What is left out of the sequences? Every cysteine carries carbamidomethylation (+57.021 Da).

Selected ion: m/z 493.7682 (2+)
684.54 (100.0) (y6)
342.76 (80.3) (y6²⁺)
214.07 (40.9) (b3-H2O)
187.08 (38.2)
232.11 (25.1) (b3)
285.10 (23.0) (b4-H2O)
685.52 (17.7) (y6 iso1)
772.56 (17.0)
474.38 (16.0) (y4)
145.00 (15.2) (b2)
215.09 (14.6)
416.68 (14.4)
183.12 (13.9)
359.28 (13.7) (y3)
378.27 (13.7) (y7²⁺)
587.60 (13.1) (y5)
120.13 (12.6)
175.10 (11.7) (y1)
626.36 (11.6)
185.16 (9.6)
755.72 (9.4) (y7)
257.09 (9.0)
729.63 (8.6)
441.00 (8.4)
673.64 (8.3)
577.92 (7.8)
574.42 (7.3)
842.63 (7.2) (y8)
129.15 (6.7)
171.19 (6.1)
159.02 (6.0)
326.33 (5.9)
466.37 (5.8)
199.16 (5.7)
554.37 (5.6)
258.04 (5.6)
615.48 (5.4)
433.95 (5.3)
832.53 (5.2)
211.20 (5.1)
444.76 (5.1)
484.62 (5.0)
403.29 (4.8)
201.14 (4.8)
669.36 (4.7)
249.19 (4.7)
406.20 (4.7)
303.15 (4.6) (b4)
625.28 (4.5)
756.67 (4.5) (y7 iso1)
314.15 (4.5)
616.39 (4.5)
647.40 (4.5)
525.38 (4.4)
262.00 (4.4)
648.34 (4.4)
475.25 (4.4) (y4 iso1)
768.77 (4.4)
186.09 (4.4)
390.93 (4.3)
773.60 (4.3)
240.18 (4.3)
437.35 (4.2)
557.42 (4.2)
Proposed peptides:
1) SGSAPLDAIR: 0.99
Modifications: none
Mass error: +2.6 ppm

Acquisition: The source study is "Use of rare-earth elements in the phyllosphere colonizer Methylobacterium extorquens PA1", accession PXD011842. The sample is from Methylorubrum extorquens PA1. Sample conditions: strain: PA1; material: bacterial cells. Proteins were subjected to digestion with trypsin. Fragmentation: HCD; instrument: Orbitrap Fusion. MS2 resolution: low (0.5 m/z tolerance).